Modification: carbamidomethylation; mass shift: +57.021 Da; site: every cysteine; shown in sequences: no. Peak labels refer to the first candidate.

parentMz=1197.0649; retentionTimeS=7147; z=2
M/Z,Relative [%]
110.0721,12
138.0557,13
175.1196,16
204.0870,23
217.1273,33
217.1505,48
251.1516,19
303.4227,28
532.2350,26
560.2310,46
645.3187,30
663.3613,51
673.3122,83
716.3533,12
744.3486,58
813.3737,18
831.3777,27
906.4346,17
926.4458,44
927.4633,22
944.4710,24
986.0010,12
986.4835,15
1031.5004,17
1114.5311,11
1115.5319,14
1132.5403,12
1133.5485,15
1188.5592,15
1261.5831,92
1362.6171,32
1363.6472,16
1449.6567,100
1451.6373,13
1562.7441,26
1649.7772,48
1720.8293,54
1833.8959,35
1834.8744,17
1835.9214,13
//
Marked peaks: y1 +R = 175.1196; y5 = 663.3613; y7 +QD = 906.4346; y10 +PEE = 1261.5831; y11 +T = 1362.6171; y12 +S = 1449.6567; y13 +I = 1562.7441; y14 +S = 1649.7772; y15 +A = 1720.8293; y16 +L = 1833.8959; y17++ +H = 986.0010; b5 = 560.2310; b6 +L = 673.3122; b7 +A = 744.3486; b8 +S = 831.3777; b9 +I = 944.4710; b10 +S = 1031.5004; b11 +T = 1132.5403; b8-H2O = 813.3737; b9-H2O = 926.4458; b11-H2O = 1114.5311; a5 = 532.2350; a6 = 645.3187; a7 = 716.3533; precursor-NH3++ = 1188.5592; int(HL) = 251.1516; Imm-H = 110.0721; b11-H2O isotope = 1115.5319; b11 isotope = 1133.5485
Proposed sequence: MYGAHLASISTPEEQDFINNR
Posterior probability: 99%
Chemical formula: C103H157N29O35S; Calculated mass: 2392.1118 Da; Intensity explained: 80%

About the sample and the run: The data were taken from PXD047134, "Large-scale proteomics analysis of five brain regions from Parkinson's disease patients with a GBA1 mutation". The sample was obtained from Homo sapiens. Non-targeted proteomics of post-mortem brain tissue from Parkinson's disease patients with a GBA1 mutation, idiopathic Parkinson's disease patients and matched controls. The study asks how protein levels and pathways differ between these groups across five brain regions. Conditions of this sample: material: brain tissue; clinical group: idiopathic Parkinson's disease. Proteins were subjected to digestion with trypsin. MS instrument: Q Exactive HF | fragmentation: HCD.